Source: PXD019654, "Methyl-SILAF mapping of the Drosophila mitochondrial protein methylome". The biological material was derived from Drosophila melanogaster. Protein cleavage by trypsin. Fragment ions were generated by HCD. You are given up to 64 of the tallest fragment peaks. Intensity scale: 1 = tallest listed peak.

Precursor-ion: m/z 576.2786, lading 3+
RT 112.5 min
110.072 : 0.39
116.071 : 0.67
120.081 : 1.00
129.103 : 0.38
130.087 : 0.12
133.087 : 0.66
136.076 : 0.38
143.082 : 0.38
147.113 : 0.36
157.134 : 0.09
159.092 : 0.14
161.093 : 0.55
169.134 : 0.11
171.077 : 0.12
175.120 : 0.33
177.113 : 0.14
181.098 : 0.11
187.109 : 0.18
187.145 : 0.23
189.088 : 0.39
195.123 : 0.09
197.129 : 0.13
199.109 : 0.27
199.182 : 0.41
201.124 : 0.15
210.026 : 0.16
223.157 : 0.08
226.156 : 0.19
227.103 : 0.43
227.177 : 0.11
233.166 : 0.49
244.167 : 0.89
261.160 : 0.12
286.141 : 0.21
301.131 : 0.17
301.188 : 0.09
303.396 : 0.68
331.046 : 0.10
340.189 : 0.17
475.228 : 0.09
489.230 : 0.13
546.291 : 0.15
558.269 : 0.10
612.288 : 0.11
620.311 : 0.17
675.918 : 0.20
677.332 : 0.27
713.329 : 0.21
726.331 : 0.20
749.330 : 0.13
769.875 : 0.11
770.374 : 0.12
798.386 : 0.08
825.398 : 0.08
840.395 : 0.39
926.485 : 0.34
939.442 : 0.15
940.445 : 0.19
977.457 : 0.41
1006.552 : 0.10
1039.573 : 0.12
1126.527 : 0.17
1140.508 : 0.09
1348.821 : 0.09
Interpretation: STLGDLYHYMGSSAPK
Match probability: 0.99
PTMs: none
Calculated monoisotopic mass: 1725.8032 Da
Precursor mass error: +6.2 ppm
Intensity explained: 36%
Bond coverage: 8 of 15
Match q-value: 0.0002
Source protein: Sulfiredoxin (Srx, Q9VX10)
Location: 144-159
Organism: Drosophila melanogaster
Stretches of unproven order: S1-T2, G4-Y7, G11-A14
Peak labels: y(1) 147.113, y(2) 244.167, y(6) 546.291, y(7) 677.332, y(8) 840.395, y(9) 977.457, y(9)++ 489.230, y(13)++ 713.329, y(14)++ 769.875, b(2) 189.088, y(1)-H2O 129.103, y(1)-NH3 130.087, y(2)-H2O 226.156, b(2)-H2O 171.077, a(2) 161.093, internal LGD 286.141, immonium H 110.072, immonium Y 136.076, y(14)++ iso1 770.374